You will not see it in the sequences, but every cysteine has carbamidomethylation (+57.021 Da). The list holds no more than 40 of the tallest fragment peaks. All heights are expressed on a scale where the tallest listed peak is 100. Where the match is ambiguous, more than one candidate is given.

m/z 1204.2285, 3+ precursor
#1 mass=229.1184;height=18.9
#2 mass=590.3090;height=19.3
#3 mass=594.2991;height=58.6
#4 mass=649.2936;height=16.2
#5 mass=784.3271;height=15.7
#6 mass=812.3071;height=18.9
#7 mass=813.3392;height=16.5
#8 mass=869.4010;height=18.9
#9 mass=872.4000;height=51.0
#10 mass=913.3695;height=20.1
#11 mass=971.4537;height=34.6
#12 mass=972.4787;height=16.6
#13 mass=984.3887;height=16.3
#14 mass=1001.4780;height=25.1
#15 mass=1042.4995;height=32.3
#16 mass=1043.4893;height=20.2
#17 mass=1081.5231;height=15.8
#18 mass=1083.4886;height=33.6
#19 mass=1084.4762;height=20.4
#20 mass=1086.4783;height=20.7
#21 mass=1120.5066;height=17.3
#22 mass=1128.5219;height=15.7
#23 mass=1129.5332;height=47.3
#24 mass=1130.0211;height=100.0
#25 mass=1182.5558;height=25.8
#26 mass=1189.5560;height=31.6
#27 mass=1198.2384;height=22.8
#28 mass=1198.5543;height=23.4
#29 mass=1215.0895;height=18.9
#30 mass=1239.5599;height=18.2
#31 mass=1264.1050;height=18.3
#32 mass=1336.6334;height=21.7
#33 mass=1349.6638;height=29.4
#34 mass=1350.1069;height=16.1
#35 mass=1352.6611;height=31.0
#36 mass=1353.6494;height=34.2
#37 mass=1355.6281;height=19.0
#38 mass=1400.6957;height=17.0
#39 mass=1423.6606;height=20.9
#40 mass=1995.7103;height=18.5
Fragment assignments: 594.2991: y6; 872.4000: y8; 971.4537: y9; 1042.4995: y10; 1189.5560: y11; 1336.6334: y12; 1423.6606: y13; 1130.0211: y20++; 1215.0895: y22++; 1349.6638: y25++; 229.1184: b2; 913.3695: b8; 1083.4886: b10; 1182.5558: b11; 1239.5599: b12; 1352.6611: b13; 1129.5332: b21-NH3++; 1198.2384: prec-H2O+++; 1198.5543: prec-NH3+++
Putative peptide: VEMEDAHTAVVGIPHGLDNW(+15.99)SFFAVYDGHAGSR(+10.01) (40%) or VEMEDAHTAVVGIPH(+15.99)GLDNWSFFAVYDGHAGSR(+10.01) (25%) or VEMEDAHTAVVGIP(+15.99)HGLDNWSFFAVYDGHAGSR(+10.01) (20%)
These differ only in where the modification sits.

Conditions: Protein digestion was performed with trypsin. The instrument was Orbitrap Fusion, and the fragmentation method was HCD.